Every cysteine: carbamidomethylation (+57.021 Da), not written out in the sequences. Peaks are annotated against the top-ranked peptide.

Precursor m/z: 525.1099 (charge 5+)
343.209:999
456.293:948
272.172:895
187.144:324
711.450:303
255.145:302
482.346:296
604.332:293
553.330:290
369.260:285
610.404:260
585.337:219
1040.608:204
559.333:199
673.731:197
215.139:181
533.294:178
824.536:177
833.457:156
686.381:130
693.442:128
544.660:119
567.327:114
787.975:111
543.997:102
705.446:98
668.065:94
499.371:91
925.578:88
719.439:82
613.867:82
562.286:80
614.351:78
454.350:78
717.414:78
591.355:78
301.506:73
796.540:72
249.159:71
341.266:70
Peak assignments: y2 = 272.172 | y3 = 343.209 | y4 = 456.293 | y5 = 585.337 | y6 = 686.381 | y7 = 833.457 | b3 = 369.260 | b4 = 482.346 | b5 = 610.404 | b6 = 711.450 | b7 = 824.536 | b8 = 925.578 | b9 = 1040.608 | b13^2+ = 719.439 | b14^2+ = 787.975 | b15^3+ = 559.333 | y2-NH3 = 255.145 | y5-H2O = 567.327 | b6-H2O = 693.442 | a3 = 341.266 | a4 = 454.350 | a7 = 796.540 | int(TI-CO) = 187.144 | int(TI) = 215.139
First choice: RLVLQTITDKGIVHTLFTEIAPR (confidence 99%)
Modified residues: none; Theoretical neutral mass: 2620.5065 Da; Error: +2.5 ppm; Intensity explained: 77%; Cleavages seen: 16 of 22; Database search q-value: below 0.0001; Source protein: Large ribosomal subunit protein bL17 (rplQ, A0ABY6IA28); Taxon: Streptomyces peucetius; Order not shown by the fragments: R1-V3, K10-V13, P22-R23

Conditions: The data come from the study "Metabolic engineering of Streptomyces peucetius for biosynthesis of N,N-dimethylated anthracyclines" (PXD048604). organism=Streptomyces peucetius subsp. caesius. Proteins were proteolysed with trypsin. The instrument in this experiment was Q Exactive HF; ions were fragmented by HCD.